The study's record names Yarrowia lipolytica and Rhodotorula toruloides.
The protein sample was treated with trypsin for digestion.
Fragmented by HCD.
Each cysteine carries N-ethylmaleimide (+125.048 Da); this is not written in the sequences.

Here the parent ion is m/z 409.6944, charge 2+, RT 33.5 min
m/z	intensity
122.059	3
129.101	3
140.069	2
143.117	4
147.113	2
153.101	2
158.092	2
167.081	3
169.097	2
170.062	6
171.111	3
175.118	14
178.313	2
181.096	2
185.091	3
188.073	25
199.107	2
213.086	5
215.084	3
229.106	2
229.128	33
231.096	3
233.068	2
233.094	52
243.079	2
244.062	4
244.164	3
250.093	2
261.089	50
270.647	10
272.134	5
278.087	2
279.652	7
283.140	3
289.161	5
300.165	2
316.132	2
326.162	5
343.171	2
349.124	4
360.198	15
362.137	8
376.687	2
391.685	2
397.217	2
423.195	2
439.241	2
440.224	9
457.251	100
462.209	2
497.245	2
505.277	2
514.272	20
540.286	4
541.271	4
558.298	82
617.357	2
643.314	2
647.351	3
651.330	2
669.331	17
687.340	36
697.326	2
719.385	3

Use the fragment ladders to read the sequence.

Neutral mass 817.374 Da (precursor m/z 409.6944, 2+).

The y ions, taken from the C-terminus, build up from water plus a proton (19.018):
y1 175.118: +156.100 = R
y2 289.161: +114.043 = N
y3 360.198: +71.037 = A
y4 457.251: +97.053 = P
y5 558.298: +101.047 = T
y6 687.340: +129.042 = E
Delta (MH+ - last y): 131.04 = M

In the b series, reading runs from the N-terminus and begins at a proton (1.007):
b2 261.089: +260.082 = perhaps E + M (order unknown)
b3 362.137: +101.048 = T

Peptide: METPANR | calculated mass: 817.375 Da.

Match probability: 99%
Labelled peaks: 175.12 is y1 | 289.16 is y2 | 360.20 is y3 | 457.25 is y4 | 229.13 is y4++ | 558.30 is y5 | 279.65 is y5++ | 687.34 is y6 | 261.09 is b2 | 362.14 is b3 | 158.09 is y1-NH3 | 272.13 is y2-NH3 | 343.17 is y3-NH3 | 439.24 is y4-H2O | 440.22 is y4-NH3 | 540.29 is y5-H2O | 541.27 is y5-NH3 | 270.65 is y5-H2O++ | 669.33 is y6-H2O | 243.08 is b2-H2O | 233.09 is a2 | 169.10 is internal PA | 171.11 is internal TP-CO | 181.10 is internal TP-H2O | 199.11 is internal TP | 213.09 is internal ET-H2O | 231.10 is internal ET | 283.14 is internal PAN